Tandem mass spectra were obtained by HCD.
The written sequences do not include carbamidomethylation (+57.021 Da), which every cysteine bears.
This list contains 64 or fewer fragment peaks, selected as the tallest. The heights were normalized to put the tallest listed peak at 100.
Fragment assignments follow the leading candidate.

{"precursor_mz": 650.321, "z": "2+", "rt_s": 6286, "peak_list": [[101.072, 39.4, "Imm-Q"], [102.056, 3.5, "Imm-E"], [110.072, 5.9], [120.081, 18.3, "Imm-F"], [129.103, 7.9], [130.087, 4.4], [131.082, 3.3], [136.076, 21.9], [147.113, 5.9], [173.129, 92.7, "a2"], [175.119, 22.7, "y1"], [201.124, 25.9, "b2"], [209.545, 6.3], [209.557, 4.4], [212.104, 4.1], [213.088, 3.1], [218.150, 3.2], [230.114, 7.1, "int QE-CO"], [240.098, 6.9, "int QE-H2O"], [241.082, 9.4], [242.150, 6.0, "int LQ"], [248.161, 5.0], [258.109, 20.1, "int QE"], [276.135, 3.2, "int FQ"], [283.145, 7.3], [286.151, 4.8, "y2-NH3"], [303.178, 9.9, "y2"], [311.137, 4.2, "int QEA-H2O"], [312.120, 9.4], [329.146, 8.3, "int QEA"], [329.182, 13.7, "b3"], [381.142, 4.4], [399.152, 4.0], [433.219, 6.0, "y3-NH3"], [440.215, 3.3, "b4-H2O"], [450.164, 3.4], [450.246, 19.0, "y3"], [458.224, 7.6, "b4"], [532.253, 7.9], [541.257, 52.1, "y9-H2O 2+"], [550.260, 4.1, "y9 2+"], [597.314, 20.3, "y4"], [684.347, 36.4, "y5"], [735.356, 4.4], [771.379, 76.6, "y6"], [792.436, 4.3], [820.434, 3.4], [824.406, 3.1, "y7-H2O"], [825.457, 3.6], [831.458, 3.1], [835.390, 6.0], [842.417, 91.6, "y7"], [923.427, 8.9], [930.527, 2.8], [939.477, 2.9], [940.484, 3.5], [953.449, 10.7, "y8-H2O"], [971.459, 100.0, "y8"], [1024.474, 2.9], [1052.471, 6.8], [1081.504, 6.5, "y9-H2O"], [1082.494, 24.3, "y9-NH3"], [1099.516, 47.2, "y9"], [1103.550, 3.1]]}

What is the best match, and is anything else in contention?
SLQEASSFFQR
Estimated confidence: 99%

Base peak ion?
The annotation at m/z 971.459 is y8, which stands for the last 8 residues (EASSFFQR), charge 1+.

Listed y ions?
y1, y2, y3, y4, y5, y6, y7, y8 and y9.